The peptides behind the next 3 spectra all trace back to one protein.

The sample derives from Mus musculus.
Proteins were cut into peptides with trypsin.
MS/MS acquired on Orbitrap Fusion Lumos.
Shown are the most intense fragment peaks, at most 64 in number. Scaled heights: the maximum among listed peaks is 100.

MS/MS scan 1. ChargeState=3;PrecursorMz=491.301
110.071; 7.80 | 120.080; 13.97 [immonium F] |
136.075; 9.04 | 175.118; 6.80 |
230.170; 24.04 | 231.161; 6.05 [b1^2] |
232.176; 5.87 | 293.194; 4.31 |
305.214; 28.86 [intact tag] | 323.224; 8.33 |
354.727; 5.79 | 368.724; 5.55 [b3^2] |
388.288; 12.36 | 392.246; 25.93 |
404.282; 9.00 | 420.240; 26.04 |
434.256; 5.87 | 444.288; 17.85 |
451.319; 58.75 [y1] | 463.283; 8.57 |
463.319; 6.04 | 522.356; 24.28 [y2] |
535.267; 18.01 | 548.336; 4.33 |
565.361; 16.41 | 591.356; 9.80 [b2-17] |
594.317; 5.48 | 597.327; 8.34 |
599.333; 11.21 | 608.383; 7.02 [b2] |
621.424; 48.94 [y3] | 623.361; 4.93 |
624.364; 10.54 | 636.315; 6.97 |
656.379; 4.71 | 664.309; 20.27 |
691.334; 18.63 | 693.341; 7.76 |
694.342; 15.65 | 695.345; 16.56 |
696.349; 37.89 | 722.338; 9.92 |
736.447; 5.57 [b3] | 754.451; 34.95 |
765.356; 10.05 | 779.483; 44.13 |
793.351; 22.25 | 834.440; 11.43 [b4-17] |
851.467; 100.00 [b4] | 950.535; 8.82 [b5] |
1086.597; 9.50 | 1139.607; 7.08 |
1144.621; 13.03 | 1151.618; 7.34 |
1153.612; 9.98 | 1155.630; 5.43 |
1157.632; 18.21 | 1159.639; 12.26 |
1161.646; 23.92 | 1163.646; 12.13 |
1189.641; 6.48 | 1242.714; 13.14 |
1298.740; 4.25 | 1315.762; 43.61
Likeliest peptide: [TMTpro]-RFQN[Deamidated]VAK[TMTpro]
Est. probability: 99%

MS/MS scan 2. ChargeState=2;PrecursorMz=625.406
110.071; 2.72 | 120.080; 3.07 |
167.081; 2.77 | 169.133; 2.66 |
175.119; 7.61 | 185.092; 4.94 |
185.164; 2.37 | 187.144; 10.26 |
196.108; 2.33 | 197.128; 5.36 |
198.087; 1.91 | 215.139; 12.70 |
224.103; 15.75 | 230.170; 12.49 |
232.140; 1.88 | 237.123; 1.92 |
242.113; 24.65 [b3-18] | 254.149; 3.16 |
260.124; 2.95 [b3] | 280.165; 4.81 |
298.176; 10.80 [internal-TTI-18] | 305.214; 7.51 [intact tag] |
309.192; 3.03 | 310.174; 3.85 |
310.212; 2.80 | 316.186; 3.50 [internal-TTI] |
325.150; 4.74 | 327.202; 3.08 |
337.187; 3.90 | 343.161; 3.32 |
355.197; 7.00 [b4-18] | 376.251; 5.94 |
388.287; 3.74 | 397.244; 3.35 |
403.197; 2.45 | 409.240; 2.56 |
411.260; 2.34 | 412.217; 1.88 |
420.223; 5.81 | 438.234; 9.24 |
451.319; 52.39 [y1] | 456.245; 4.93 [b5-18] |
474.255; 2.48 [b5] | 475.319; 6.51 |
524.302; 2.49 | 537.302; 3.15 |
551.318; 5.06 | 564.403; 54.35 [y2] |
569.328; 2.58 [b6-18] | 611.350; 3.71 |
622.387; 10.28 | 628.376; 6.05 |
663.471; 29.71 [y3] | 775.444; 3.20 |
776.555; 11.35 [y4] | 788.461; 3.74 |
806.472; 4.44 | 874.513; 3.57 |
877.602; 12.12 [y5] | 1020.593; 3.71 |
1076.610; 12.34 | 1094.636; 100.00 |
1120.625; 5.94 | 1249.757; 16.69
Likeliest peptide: GTTITLVLK[TMTpro]
Est. probability: 99%

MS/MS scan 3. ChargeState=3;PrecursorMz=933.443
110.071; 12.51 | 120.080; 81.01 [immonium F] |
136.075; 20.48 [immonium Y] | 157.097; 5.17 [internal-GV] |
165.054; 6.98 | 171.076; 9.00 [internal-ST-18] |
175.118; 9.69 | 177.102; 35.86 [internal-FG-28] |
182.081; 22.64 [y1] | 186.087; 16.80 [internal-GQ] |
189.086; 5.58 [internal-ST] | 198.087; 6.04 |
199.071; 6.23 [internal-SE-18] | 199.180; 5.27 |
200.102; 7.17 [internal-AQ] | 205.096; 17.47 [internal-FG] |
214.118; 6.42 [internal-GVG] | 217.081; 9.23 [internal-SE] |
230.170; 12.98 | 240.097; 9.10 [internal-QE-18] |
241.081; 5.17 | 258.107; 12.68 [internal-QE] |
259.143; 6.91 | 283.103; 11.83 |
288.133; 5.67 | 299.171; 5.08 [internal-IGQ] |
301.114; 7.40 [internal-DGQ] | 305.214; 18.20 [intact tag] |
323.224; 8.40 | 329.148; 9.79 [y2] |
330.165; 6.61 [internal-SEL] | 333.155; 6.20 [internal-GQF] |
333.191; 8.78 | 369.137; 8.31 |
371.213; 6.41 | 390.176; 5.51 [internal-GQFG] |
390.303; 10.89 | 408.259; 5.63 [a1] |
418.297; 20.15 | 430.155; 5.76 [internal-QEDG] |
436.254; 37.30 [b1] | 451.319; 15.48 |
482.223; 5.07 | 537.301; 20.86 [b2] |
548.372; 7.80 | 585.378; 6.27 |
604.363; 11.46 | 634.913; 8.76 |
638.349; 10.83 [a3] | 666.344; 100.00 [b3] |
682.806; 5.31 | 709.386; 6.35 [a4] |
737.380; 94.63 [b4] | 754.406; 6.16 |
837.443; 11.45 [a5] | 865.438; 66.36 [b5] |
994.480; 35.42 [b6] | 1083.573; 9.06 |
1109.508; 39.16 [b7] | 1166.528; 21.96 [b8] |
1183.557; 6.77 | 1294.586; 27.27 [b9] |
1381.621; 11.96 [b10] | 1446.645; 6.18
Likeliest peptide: [TMTpro]-MTEAQEDGQSTSELIGQFGVGFY
Est. probability: 99%

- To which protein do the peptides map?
  Endoplasmin (Hsp90b1, P08113).

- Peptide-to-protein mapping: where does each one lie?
  MTEAQEDGQSTSELIGQFGVGFY (178-200), GTTITLVLK (244-252), RFQNVAK (587-593).

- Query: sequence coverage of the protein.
  The protein has 802 residues and they cover 39 of them (5%).